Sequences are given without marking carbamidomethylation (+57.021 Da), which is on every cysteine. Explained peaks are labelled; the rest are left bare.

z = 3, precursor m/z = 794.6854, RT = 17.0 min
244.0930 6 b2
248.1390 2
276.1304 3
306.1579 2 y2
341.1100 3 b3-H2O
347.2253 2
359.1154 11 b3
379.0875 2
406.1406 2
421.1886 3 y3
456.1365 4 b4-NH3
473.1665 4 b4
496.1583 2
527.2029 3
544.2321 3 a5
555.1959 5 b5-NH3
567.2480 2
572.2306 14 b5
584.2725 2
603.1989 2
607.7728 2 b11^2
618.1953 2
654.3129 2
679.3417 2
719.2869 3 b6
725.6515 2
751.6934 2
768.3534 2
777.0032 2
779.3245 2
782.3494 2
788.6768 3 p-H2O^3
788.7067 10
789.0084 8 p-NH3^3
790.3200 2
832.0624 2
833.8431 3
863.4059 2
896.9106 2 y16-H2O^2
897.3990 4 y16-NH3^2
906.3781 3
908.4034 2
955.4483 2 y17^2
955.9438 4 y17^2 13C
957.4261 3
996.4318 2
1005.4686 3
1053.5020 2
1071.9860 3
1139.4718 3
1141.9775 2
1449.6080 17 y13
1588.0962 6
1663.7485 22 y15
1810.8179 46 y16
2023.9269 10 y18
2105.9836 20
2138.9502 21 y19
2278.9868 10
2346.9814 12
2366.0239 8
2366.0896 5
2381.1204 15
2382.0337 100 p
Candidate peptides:
  NEDNVFTIGSHGYDNNAIDMR (confidence 0.90)
PTMs: none; Chemical formula: C99H148N30O37S; Error: +0.1 ppm; Explained intensity: 66%; Bonds covered: 9 of 20; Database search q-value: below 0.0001; Protein match: Ectonucleotide pyrophosphatase/phosphodiesterase 1 (NPP1, P25353); Location: 532-552; Species: Saccharomyces cerevisiae; Observed mass: 2381.034 Da; Residues whose order the peaks leave open: N1-E2, T7-I8, G9-H11, G12-I18, M20-R21

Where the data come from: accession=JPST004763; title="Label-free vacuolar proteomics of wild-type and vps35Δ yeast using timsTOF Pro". Sample from Saccharomyces cerevisiae. Digested with trypsin. Run on timsTOF Pro.